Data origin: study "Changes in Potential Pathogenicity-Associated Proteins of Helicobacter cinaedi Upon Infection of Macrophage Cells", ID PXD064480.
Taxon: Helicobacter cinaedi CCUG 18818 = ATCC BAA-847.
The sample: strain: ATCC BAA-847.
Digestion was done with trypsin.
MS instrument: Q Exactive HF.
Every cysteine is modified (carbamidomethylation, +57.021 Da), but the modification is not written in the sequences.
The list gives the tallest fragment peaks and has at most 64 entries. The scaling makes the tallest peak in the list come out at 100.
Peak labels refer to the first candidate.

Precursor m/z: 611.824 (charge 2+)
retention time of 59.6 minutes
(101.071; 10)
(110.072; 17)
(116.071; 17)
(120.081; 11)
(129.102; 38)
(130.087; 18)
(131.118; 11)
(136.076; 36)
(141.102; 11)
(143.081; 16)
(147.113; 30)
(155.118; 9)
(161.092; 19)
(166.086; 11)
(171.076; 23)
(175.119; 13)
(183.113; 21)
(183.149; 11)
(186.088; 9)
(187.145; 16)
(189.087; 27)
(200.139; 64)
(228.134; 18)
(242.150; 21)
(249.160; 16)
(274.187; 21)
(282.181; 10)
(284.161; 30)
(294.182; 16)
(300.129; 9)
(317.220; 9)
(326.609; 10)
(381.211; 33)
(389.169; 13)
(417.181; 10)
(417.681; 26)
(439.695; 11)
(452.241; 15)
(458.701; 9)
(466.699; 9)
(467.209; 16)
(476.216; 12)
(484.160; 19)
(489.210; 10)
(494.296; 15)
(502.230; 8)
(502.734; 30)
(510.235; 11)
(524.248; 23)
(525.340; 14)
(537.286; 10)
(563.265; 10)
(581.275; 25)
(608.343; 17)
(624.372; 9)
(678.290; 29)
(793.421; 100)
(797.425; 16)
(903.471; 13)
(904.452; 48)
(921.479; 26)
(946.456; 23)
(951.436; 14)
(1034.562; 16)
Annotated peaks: 147.113 (y1 +K), 294.182 (y2 +F), 381.211 (y3 +S), 494.296 (y4 +L), 608.343 (y5 +N), 793.421 (y7 +GQ), 921.479 (y8 +Q), 1034.562 (y9 +L), 189.087 (b2 +ST), 129.102 (y1-H2O), 130.087 (y1-NH3), 903.471 (y8-H2O), 904.452 (y8-NH3), 452.241 (y8-H2O 2+), 171.076 (b2-H2O), 284.161 (b3-H2O), 161.092 (a2), 300.129 (internal GQN), 101.071 (immonium Q), 120.081 (immonium F)
Suggested sequence: STLQGQNLSFK
How sure: confident, 99%
Mods: none | Explained intensity: 42% | Backbone bonds with an ion: 8 of 10 | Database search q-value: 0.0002 | Protein's organism: Helicobacter cinaedi | Measured neutral mass: 1221.633 Da | Residues the ladder does not order: S1-T2, G5-Q6